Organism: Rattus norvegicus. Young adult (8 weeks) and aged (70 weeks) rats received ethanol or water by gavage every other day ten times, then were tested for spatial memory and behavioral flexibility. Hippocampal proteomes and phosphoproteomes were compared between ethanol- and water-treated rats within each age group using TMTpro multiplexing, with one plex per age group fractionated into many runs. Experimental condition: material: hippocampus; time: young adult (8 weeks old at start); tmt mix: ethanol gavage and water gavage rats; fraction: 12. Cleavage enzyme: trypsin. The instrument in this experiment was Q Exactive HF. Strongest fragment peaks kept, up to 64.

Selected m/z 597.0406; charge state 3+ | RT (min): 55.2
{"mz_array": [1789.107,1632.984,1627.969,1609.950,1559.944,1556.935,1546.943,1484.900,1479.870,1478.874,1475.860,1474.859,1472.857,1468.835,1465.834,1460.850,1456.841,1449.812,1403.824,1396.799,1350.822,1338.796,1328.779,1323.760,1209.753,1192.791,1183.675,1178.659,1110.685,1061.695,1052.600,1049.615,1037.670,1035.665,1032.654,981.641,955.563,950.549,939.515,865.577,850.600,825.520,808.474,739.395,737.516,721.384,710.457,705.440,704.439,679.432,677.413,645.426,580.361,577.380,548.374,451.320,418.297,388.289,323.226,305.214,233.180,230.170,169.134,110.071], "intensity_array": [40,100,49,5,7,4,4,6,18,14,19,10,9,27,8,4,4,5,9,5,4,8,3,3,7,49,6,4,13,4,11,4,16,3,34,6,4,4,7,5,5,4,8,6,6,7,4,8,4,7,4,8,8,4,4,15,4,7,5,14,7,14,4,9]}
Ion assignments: 451.320: y1 +K(tmtpro) | 580.361: y2 +E | 679.432: y3 +V | 808.474: y4 +E | 939.515: y5 +M | 1052.600: y6 +L | 737.516: b1 +(tmtpro)-K(tmtpro) | 850.600: b2 +L | 981.641: b3 +M | 1110.685: b4 +E | 1209.753: b5 +V | 1338.796: b6 +E | 1789.107: prec | 305.214: tag ion
Sequence: (tmtpro)-K(tmtpro)LMEVEK(tmtpro)
Estimated probability: 90%
Other candidates: none close
Modified residues: a TMTpro tag on the N-terminus, a TMTpro tag on K1 and a TMTpro tag on K7 | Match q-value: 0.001 | Protein: Nucleoprotein TPR (Tpr, F1MA98) | Species: Rattus norvegicus | Precursor neutral mass: 1788.100 Da